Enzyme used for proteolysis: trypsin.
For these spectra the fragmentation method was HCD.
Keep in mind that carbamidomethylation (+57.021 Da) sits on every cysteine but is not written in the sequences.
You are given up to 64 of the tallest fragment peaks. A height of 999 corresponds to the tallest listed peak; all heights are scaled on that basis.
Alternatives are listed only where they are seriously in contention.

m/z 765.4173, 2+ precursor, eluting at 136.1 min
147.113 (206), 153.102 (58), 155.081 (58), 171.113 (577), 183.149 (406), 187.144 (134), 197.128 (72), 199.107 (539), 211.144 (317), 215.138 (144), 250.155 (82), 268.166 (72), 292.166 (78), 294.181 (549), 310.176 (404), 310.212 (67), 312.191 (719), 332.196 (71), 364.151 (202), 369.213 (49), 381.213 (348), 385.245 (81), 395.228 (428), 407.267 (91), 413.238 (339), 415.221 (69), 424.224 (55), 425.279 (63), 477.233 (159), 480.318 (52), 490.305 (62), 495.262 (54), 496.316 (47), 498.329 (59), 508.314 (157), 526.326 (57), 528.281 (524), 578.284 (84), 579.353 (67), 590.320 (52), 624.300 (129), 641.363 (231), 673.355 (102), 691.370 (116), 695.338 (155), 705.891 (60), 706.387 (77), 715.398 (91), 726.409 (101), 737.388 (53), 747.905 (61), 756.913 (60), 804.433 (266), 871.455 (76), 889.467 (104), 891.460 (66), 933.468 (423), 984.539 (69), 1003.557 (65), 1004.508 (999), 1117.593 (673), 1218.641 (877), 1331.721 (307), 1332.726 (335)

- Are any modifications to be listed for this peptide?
  No, none.

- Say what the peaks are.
  1004.508 is y8, 1218.641 is y10, 312.191 is b3, 1117.593 is y9, 171.113 is a2, 294.181 is b3-H2O, 199.107 is b2, 528.281 is y4, 395.228 is b4-H2O, 933.468 is y7, 183.149 is int PL-CO, 310.176 is y2, 381.213 is y3, 413.238 is b4, 1332.726 is y11 M+1, 211.144 is int PL, 1331.721 is y11, 804.433 is y6, 641.363 is y5, 147.113 is y1, 364.151 is int AEY, 477.233 is int LAEY, 508.314 is b5-H2O, 215.138 is int LT, 187.144 is int LT-CO, 889.467 is b8, 726.409 is b7, 385.245 is a4, 292.166 is y2-H2O, 706.387 is y12-H2O^2 M+1, 871.455 is b8-H2O, 197.128 is int LT-H2O, 332.196 is int LFA, 984.539 is b9-H2O, 415.221 is int TLAE, 579.353 is b6-H2O, 425.279 is int PLTL, 705.891 is y12-H2O^2, 498.329 is a5, 526.326 is b5, 424.224 is int YLF, 495.262 is int YLFA, 496.316 is int PLTLA

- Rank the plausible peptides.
    TPLTLAEYLFAYK [99%]

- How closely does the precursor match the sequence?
  That is an error of +1.5 ppm, since the calculated m/z is 765.4161.

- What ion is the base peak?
  For m/z 1004.508, the assignment is y8: the last 8 residues (AEYLFAYK), charge 1+.